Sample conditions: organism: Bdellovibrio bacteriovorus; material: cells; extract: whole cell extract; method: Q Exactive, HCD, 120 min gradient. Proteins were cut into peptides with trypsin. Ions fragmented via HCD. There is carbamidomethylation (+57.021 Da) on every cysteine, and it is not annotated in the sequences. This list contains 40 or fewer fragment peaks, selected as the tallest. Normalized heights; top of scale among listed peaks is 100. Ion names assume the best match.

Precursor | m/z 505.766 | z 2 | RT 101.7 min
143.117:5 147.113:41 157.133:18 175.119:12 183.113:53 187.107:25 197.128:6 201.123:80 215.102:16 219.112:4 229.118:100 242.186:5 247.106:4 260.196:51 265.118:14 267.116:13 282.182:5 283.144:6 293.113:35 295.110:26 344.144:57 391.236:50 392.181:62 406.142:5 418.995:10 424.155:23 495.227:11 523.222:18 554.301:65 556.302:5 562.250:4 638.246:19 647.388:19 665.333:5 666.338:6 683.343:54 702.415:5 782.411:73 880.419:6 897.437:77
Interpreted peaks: y1 (147.113) | y2 (260.196) | y3 (391.236) | y4 (554.301) | y5 (683.343) | y6 (782.411) | y7 (897.437) | b2 (229.118) | y2-H2O (242.186) | y5-H2O (665.333) | y7-NH3 (880.419) | a2 (201.123) | int. DV-CO (187.107) | int. DV (215.102) | int. EY-CO (265.118) | int. YM-CO (267.116) | int. EY (293.113) | int. YM (295.110) | int. DVE (344.144) | int. VEY (392.181) | int. EYM-H2O (406.142) | int. EYM (424.155) | int. VEYM (523.222)
Top hit: LDVEYMIK
Match confidence: 0.99
Also possible: none in contention
Molecular formula: C46H75N9O14S
Matched intensity: 82%
Cleavages seen: 7 of 7
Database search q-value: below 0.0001
Protein match: Protein translocase subunit SecA (secA, Q6MR29)
Position in protein: 304-311
Species: Bdellovibrio bacteriovorus